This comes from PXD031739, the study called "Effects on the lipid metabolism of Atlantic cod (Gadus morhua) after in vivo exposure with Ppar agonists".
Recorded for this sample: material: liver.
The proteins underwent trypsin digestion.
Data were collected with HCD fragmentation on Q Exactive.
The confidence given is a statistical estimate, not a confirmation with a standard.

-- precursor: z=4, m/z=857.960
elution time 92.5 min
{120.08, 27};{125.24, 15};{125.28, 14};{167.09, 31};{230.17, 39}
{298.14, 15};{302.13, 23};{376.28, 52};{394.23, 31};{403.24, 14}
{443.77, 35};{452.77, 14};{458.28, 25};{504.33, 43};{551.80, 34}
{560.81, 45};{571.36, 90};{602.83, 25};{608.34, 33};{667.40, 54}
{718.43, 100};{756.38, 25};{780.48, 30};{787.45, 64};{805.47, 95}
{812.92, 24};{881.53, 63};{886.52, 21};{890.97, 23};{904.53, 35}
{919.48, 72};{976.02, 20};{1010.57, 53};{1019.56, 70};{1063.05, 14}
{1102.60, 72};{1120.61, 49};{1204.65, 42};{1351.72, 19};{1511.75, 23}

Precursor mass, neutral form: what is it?
By the relation M = (m/z − 1.00728) × 4, M is 3427.811 Da.

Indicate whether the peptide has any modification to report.
Modified: yes (a TMT 6/10/11-plex tag on the N-terminus, carbamidomethylation on C18, carbamidomethylation on H20 and a TMT 6/10/11-plex tag on K26).

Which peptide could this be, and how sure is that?
[+229.1629]-DLLFSVDTLASSIGGVIC[+57.0215]FH[+57.0215]ETLYQK[+229.1629], 90%

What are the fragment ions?
120.08 → F immonium
230.17 → whole tag
302.13 → SVD internal
376.28 → y1
458.28 → b2
504.33 → y2
571.36 → b3
602.83 → y7²⁺
667.40 → y3
718.43 → b4
756.38 → y9²⁺
780.48 → y4
787.45 → b5-H2O
805.47 → b5
812.92 → y10²⁺
881.53 → y5
886.52 → b6-H2O
890.97 → y12²⁺
904.53 → b6
919.48 → y13²⁺
976.02 → y14²⁺
1010.57 → y6
1019.56 → b7
1063.05 → y16²⁺
1102.60 → b8-H2O
1120.61 → b8
1204.65 → y7
1351.72 → y8
1511.75 → y9

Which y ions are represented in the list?
y1, y2, y3, y4, y5, y6, y7, y8, y9, y10, y12, y13, y14 and y16.

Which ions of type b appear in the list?
b2, b3, b4, b5, b6, b7 and b8.

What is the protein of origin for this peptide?
Fructose-bisphosphate aldolase (aldob, A0A8C5BGC0), residues 130 to 155.

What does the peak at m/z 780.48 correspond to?
The ion y4 gives the peak at m/z 780.48; it corresponds to the last 4 residues (LYQK), charge 1+.